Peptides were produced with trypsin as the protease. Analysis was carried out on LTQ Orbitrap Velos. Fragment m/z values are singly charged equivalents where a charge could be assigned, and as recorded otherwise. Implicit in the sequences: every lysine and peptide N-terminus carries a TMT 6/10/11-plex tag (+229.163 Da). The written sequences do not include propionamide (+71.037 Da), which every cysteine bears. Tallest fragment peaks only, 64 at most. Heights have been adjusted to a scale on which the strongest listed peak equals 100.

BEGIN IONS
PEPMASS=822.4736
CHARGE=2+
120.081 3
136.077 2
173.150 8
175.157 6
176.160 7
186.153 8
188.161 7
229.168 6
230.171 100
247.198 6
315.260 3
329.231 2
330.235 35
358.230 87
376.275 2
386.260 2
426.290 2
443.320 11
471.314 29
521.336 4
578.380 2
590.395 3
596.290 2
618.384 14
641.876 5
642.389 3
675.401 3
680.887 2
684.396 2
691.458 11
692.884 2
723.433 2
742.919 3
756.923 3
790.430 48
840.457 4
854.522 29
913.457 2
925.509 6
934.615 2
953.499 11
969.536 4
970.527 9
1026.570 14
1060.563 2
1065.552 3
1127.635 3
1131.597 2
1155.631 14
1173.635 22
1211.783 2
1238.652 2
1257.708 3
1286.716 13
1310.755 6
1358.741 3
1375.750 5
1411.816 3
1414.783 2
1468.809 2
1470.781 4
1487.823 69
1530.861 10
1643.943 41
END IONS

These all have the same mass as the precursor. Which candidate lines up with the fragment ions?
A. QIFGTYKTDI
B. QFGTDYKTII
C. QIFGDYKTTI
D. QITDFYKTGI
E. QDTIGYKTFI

Pick C, QIFGDYKTTI. Totals of matched b and y ions: 9 for A, 3 for B, 15 for C, 5 for D and 3 for E.

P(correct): 99%
Annotation:
  120.081 imm. F
  136.077 imm. Y
  230.171 tag ion
  330.235 a1
  358.230 b1
  443.320 a2
  471.314 b2
  590.395 a3
  618.384 b3
  675.401 b4
  691.458 y4
  756.923 b9++
  790.430 b5
  854.522 y5
  953.499 b6
  969.536 y6
  1026.570 y7
  1155.631 y8-H2O
  1173.635 y8
  1286.716 y9
  1310.755 b7
  1411.816 b8
  1643.943 p